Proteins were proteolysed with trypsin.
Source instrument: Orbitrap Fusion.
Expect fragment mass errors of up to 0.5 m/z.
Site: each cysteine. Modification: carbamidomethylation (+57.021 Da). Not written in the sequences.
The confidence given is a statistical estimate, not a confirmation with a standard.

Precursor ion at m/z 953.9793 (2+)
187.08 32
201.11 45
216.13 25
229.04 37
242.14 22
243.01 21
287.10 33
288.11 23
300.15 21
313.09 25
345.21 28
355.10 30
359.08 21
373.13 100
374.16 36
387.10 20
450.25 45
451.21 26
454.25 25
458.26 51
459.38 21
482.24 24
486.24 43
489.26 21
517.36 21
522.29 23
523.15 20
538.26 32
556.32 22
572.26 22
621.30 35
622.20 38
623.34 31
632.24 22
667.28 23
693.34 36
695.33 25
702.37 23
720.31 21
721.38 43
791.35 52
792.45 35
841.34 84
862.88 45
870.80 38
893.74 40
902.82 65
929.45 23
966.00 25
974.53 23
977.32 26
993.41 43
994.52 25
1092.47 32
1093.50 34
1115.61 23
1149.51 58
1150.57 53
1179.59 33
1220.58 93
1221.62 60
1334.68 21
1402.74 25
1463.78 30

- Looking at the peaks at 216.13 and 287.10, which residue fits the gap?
  The gap equals 70.97 and corresponds to alanine (A), which has a residue mass of 71.04.

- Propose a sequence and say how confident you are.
  SQASAELAGVGLEEDFRK
Match probability: 99%

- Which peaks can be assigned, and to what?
  216.13 -> b2; 287.10 -> b3; 450.25 -> y3; 556.32 -> b6-H2O; 667.28 -> y12 2+; 993.41 -> y8; 994.52 -> y8 iso1; 1092.47 -> y9; 1149.51 -> y10; 1150.57 -> y10 iso1; 1220.58 -> y11; 1221.62 -> y11 iso1

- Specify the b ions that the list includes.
  b2 and b3.